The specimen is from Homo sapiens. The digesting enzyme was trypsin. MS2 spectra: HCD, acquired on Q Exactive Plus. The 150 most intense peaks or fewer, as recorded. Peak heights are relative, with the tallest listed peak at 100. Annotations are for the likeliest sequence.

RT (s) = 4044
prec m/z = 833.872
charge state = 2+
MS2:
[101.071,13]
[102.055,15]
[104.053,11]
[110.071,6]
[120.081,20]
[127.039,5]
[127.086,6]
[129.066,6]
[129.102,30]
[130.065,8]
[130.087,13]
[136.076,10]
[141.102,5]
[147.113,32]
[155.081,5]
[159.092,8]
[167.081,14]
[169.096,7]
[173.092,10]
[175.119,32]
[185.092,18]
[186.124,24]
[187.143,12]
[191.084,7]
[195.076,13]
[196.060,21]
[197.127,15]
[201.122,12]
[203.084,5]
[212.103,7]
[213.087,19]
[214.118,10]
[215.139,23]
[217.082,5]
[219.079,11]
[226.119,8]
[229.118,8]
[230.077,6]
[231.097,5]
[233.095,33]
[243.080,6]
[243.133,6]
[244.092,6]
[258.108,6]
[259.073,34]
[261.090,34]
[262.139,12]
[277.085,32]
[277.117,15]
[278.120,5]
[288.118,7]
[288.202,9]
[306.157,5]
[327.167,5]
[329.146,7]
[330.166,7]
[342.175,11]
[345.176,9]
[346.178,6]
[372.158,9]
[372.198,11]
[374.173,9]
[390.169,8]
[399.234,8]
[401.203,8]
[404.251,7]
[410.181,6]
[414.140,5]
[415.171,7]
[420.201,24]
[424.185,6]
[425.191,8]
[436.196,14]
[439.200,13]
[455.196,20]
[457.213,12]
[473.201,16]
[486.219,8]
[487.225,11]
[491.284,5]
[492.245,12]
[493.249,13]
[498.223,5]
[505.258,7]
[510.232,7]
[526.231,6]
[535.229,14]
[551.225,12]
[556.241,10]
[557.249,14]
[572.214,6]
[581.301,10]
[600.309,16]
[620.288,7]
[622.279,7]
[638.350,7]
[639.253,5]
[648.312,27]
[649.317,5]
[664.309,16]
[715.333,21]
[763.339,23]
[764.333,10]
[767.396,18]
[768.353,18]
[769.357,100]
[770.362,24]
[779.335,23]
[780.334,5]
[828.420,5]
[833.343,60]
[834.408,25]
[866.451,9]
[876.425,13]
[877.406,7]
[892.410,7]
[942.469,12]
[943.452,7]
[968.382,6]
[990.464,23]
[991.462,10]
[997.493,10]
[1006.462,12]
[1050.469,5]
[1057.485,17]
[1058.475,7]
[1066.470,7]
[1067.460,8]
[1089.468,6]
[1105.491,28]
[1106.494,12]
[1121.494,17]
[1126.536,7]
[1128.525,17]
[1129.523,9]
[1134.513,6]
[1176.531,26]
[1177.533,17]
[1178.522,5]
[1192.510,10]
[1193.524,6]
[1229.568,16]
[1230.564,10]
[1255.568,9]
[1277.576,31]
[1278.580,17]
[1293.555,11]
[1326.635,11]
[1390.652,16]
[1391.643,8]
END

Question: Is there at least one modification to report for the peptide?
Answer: Yes, it bears oxidation on M2.

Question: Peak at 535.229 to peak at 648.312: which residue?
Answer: Gap of 113.083 observed, consistent with residue mass 113.084 for leucine or isoleucine (L/I).

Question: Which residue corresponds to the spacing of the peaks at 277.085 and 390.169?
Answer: The difference is 113.084, which corresponds to leucine or isoleucine (L/I), residue mass 113.084.

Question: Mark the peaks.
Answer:
175.119 → y1 +R
306.157 → y2 +M
420.201 → y3 +N
535.229 → y4 +D
648.312 → y5 +I
763.339 → y6 +D
876.425 → y7 +L
990.464 → y8 +N
1105.491 → y9 +D
1176.531 → y10 +A
1277.576 → y11 +T
1390.652 → y12 +L
769.357 → y13²⁺ +M(+15.99)
277.085 → b2 +EM(+15.99)
390.169 → b3 +L
487.225 → y8-NH3²⁺
213.087 → b2-CH4SO
259.073 → b2-H2O
372.158 → b3-H2O
473.201 → b4-H2O
102.055 → a1
288.118 → internal TAD
401.203 → internal LTAD
104.053 → imm(M)
649.317 → y5 isotope
991.462 → y8 isotope
1106.494 → y9 isotope
1177.533 → y10 isotope
1278.580 → y11 isotope

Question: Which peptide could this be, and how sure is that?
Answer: EM(+15.99)LTADNLDIDNMR
Reliability: 99%
Probably co-isolated: NVQAEEMVEFSSGLK (2+, m/z 834.40): y1 147.113, b2 214.118, b3 342.175, y4 404.251, y5 491.284, y6 638.350, y7 767.396, y10 1126.536